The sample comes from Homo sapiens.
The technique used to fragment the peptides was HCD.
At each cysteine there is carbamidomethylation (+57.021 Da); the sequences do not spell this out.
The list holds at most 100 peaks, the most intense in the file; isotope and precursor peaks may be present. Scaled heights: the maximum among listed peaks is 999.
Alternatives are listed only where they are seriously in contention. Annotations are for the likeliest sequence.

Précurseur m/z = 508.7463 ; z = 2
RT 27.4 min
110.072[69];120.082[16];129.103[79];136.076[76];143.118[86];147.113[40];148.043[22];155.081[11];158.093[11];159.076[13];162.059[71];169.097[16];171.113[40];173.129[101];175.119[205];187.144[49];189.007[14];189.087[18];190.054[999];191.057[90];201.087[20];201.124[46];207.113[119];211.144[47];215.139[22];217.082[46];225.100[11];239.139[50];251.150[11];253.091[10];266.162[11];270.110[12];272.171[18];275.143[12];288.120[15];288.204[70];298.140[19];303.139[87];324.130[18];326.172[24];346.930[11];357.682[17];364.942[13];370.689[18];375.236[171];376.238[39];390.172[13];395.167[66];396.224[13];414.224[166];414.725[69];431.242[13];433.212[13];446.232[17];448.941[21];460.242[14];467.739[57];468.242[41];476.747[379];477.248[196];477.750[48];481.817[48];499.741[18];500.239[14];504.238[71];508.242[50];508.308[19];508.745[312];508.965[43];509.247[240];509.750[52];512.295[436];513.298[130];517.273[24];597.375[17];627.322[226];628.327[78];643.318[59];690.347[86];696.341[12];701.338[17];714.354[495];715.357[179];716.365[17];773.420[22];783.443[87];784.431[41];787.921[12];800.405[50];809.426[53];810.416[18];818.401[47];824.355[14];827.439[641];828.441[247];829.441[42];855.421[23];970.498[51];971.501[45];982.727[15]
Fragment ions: y(1) (175.119), y(2) (288.204), y(3) (375.236), y(4) (512.295), y(5) (627.322), y(6) (714.354), y(6)^2+ (357.682), y(7) (827.439), y(7)^2+ (414.224), b(1) (190.054), b(2) (303.139), b(3) (390.172), y(1)-17 (158.093), y(6)-18 (696.341), y(7)-18 (809.426), y(7)-17 (810.416), b(2)-64 (239.139), b(3)-64 (326.172), b(7)-18 (824.355), a(1) (162.059), a(2) (275.143), prec-64^2+ (476.747), prec-18^2+ (499.741), prec^2+ (508.745), internal LS-28 (173.129), internal LS (201.124), internal HS (225.100), internal DH (253.091), imm H (110.072), b(1) 13C (191.057), y(3) 13C (376.238), y(7)^2+ 13C (414.725), prec-64^2+ 13C (477.248), prec-64^2+ 13C2 (477.750), prec-18^2+ 13C (500.239), prec^2+ 13C (509.247), prec^2+ 13C2 (509.750), y(4) 13C (513.298), y(5) 13C (628.327), y(6) 13C (715.357), y(6) 13C2 (716.365), y(7) 13C (828.441), y(7) 13C2 (829.441)
Rank 1: (ac)-M(ox)LSDHSIR, 0.99
Formula: C41H69N13O15S; Calculated monoisotopic mass: 1015.4757 Da; Error: +2.3 ppm; Matched intensity: 76%; Species: Homo sapiens; Precursor neutral mass: 1015.478 Da